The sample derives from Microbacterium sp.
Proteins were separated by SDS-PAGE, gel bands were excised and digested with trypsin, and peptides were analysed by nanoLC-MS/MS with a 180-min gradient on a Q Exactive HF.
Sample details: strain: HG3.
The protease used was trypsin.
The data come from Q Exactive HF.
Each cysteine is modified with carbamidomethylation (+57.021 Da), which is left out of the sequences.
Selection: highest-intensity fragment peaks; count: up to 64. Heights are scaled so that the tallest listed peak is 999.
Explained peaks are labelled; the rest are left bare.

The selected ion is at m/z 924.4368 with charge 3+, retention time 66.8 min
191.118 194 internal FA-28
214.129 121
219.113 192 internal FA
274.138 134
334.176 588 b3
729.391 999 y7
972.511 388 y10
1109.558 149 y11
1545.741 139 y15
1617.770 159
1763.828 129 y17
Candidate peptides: {"SVFAGTSDTAAFAADYSHSGVPGAEVTR": 0.60}